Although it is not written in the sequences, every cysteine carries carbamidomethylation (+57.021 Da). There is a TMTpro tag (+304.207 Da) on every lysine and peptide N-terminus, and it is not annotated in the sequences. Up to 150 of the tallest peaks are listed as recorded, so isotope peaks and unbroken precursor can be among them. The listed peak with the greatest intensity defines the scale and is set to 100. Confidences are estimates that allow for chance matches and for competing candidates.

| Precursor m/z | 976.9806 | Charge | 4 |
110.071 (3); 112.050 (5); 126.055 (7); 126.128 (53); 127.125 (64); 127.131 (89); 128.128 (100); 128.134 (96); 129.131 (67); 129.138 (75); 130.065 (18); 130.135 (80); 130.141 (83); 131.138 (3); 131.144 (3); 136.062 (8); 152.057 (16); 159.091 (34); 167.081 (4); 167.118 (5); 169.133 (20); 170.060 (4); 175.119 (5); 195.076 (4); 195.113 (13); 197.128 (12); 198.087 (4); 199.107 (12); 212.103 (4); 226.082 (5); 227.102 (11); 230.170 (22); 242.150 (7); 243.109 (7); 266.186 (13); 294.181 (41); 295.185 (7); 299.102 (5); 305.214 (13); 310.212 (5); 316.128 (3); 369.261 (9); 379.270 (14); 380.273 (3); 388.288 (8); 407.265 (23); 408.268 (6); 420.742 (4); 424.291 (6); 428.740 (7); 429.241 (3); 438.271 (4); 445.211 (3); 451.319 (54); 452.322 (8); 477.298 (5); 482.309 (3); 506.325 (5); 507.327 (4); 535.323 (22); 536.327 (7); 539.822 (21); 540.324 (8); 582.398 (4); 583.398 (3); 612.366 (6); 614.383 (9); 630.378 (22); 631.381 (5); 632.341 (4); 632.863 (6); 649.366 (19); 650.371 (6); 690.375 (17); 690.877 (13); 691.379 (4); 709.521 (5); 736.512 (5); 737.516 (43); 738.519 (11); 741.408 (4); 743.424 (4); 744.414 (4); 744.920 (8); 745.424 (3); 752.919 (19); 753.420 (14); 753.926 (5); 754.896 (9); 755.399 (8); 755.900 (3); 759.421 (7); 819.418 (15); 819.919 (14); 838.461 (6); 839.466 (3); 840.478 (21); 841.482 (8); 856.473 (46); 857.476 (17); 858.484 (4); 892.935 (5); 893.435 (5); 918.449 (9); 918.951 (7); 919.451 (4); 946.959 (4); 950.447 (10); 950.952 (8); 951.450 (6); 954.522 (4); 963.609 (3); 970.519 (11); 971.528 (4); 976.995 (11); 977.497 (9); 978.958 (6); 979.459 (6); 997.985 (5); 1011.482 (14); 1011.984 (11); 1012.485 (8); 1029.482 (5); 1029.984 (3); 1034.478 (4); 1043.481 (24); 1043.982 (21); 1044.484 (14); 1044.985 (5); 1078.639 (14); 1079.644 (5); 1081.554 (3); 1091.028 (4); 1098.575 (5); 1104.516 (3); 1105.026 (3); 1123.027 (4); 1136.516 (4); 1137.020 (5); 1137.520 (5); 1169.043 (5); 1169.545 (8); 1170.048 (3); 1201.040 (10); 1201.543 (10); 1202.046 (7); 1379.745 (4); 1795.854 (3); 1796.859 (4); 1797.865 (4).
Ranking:
#1 KPEDWDEEM(+15.99)DGEWEPPVIQNP(+15.99)EYK 60%
Measured neutral mass: 3903.893 Da
Annotation: 128.128 (reporter), 128.134 (reporter), 127.131 (reporter), 130.141 (reporter), 130.135 (reporter), 129.138 (reporter), 129.131 (reporter), 127.125 (reporter), 451.319 (y1), 126.128 (reporter), 856.473 (y4), 737.516 (b1), 294.181 (int PPV), 159.091 (imm W), 1043.481 (b12(2+)), 407.265 (int PPVI), 535.323 (int PPVIQ), 1043.982 (b12(2+)+i), 539.822 (b4(2+)), 169.133 (int PV-CO), 752.919 (y10(2+)), 649.366 (int PPVIQN), 857.476 (y4+i), 690.375 (b6(2+)), 819.418 (b8(2+)), 819.919 (b8(2+)+i), 1044.484 (b12(2+)+2i), 1078.639 (b4), 753.420 (y10(2+)+i), 305.214 (intact tag), 195.113 (int PP), 690.877 (b6(2+)+i), 197.128 (int PV), 199.107 (int PE-CO), 227.102 (int PE), 738.519 (b1+i), 970.519 (y5), 1201.040 (b14(2+)), 950.447 (b10(2+)), 1201.543 (b14(2+)+i), 614.383 (y2), 754.896 (b7(2+)), 369.261 (b1(2+)), 950.952 (b10(2+)+i), 540.324 (b4(2+)+i), 452.322 (y1+i), 755.399 (b7(2+)+i), 295.185 (int PPV+i), 1202.046 (b14(2+)+2i), 242.150 (int IQ), 243.109 (int QN), 536.327 (int PPVIQ+i), 428.740 (y4(2+)), 632.863 (b5(2+)), 838.461 (y4-H2O), 408.268 (int PPVI+i), 978.958 (b11(2+)), 979.459 (b11(2+)+i), 650.371 (int PPVIQN+i), 951.450 (b10(2+)+2i), 1137.020 (b13(2+)+i), 1044.985 (b12(2+)+3i), 1079.644 (b4+i), 167.118 (int PP-CO), 753.926 (y10(2+)+2i), 892.935 (b9(2+)), 709.521 (a1), 1098.575 (y6), 1137.520 (b13(2+)+2i), 893.435 (b9(2+)+i), 310.212 (int PVI), 1379.745 (b6), 858.484 (y4+2i), 971.528 (y5+i), 743.424 (y3), 1034.478 (b12-H2O(2+)), 691.379 (b6(2+)+2i), 1136.516 (b13(2+)), 438.271 (int PVIQ), 316.128 (int EW), 482.309 (b3(2+)), 131.138 (reporter), 963.609 (b3), 429.241 (y4(2+)+i), 839.466 (y4-H2O+i), 131.144 (reporter), 755.900 (b7(2+)+2i), 1081.554 (y6-NH3)

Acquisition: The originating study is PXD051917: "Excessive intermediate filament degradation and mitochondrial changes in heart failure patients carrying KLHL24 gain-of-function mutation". Organism: Homo sapiens. Proteolysis: trypsin. Fragmentation was carried out by HCD, with Orbitrap Exploris 480 as the instrument.